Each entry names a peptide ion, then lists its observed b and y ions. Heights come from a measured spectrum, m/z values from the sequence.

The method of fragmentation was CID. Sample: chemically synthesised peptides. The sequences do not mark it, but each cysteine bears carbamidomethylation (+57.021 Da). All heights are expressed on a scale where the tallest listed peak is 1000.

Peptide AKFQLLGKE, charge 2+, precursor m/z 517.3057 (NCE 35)
MZ 200.139 INT 150 = b2
MZ 276.155 INT 80 = y2
MZ 333.177 INT 240 = y3
MZ 347.208 INT 90 = b3
MZ 417.740 INT 30 = y7²⁺
MZ 443.779 INT 100 = b8²⁺
MZ 446.261 INT 260 = y4
MZ 475.266 INT 120 = b4
MZ 481.787 INT 440 = y8²⁺
MZ 559.345 INT 170 = y5
MZ 588.350 INT 160 = b5
MZ 687.404 INT 1000 = y6
MZ 701.434 INT 310 = b6
MZ 758.456 INT 140 = b7
MZ 834.472 INT 710 = y7
MZ 886.551 INT 180 = b8

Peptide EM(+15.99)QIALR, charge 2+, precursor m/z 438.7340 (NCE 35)
MZ 175.119 INT 581 = y1
MZ 277.085 INT 32 = b2
MZ 288.203 INT 807 = y2
MZ 300.695 INT 32 = y5²⁺
MZ 359.240 INT 1000 = y3
MZ 374.213 INT 97 = y6²⁺
MZ 405.144 INT 65 = b3
MZ 472.324 INT 419 = y4
MZ 589.265 INT 710 = b5
MZ 600.383 INT 194 = y5
MZ 702.349 INT 548 = b6
MZ 747.418 INT 226 = y6

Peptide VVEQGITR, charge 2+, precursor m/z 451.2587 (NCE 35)
MZ 175.119 INT 80 = y1
MZ 199.144 INT 350 = b2
MZ 276.167 INT 200 = y2
MZ 328.187 INT 90 = b3
MZ 352.190 INT 140 = y6²⁺
MZ 389.251 INT 50 = y3
MZ 401.725 INT 90 = y7²⁺
MZ 446.272 INT 140 = y4
MZ 456.245 INT 20 = b4
MZ 513.267 INT 30 = b5
MZ 574.331 INT 280 = y5
MZ 626.351 INT 50 = b6
MZ 703.373 INT 1000 = y6
MZ 727.398 INT 30 = b7
MZ 802.442 INT 50 = y7

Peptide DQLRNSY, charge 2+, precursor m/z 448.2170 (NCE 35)
MZ 182.081 INT 522 = y1
MZ 244.093 INT 696 = b2
MZ 269.113 INT 145 = y2
MZ 270.132 INT 14 = y4²⁺
MZ 326.674 INT 14 = y5²⁺
MZ 357.177 INT 449 = b3
MZ 383.156 INT 145 = y3
MZ 390.704 INT 72 = y6²⁺
MZ 513.278 INT 159 = b4
MZ 539.257 INT 493 = y4
MZ 627.321 INT 159 = b5
MZ 652.341 INT 1000 = y5
MZ 714.353 INT 638 = b6

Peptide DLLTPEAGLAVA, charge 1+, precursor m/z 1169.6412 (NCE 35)
MZ 727.398 INT 190 = y8
MZ 740.383 INT 30 = b7
MZ 797.404 INT 20 = b8
MZ 828.446 INT 60 = y9
MZ 910.488 INT 170 = b9
MZ 941.530 INT 10 = y10
MZ 981.525 INT 390 = b10
MZ 1080.594 INT 1000 = b11

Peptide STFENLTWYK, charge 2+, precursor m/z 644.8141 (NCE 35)
MZ 189.087 INT 34 = b2
MZ 310.176 INT 254 = y2
MZ 465.198 INT 85 = b4
MZ 496.255 INT 475 = y3
MZ 550.774 INT 1000 = y8²⁺
MZ 579.241 INT 85 = b5
MZ 597.303 INT 661 = y4
MZ 601.298 INT 119 = y9²⁺
MZ 692.325 INT 203 = b6
MZ 710.387 INT 153 = y5
MZ 793.373 INT 119 = b7
MZ 824.430 INT 373 = y6
MZ 953.473 INT 356 = y7
MZ 979.452 INT 102 = b8
MZ 1100.541 INT 508 = y8
MZ 1142.515 INT 119 = b9

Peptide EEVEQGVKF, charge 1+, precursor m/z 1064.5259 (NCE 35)
MZ 358.161 INT 216 = b3
MZ 393.250 INT 27 = y3
MZ 450.271 INT 351 = y4
MZ 487.203 INT 41 = b4
MZ 578.330 INT 487 = y5
MZ 615.262 INT 149 = b5
MZ 672.284 INT 608 = b6
MZ 707.372 INT 459 = y6
MZ 771.352 INT 1000 = b7
MZ 806.441 INT 919 = y7
MZ 899.447 INT 176 = b8
MZ 935.483 INT 243 = y8

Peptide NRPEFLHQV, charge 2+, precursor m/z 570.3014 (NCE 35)
MZ 246.145 INT 70 = y2
MZ 271.151 INT 30 = b2
MZ 368.204 INT 10 = b3
MZ 379.203 INT 30 = b6²⁺
MZ 383.204 INT 70 = y3
MZ 386.703 INT 10 = y6²⁺
MZ 435.229 INT 30 = y7²⁺
MZ 447.733 INT 240 = b7²⁺
MZ 496.288 INT 30 = y4
MZ 497.247 INT 80 = b4
MZ 511.762 INT 1000 = b8²⁺
MZ 513.280 INT 40 = y8²⁺
MZ 643.356 INT 40 = y5
MZ 644.315 INT 50 = b5
MZ 757.399 INT 220 = b6
MZ 869.452 INT 70 = y7
MZ 894.458 INT 360 = b7